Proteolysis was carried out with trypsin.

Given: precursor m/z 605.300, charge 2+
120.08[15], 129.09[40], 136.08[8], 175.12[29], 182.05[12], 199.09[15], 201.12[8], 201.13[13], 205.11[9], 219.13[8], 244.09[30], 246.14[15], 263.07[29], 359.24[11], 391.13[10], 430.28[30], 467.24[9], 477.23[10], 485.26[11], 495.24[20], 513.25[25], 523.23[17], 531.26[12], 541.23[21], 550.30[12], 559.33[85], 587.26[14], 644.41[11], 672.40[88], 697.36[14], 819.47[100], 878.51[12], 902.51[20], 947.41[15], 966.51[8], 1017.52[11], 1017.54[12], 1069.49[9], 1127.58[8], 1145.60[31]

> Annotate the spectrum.
175.12 -> y1; 359.24 -> y3; 430.28 -> y4; 559.33 -> y5; 672.40 -> y6; 819.47 -> y7; 966.51 -> y8; 244.09 -> b3; 391.13 -> b4; 902.51 -> y8-CH4SO; 1017.54 -> y9-CH4SO; 263.07 -> int. DM(ox); 120.08 -> imm. F

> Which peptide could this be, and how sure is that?
GADM(ox)FIEALAR
Posterior probability: 99%

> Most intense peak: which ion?
The signal at m/z 819.47 corresponds to y7, namely the last 7 residues (FIEALAR), charge 1+.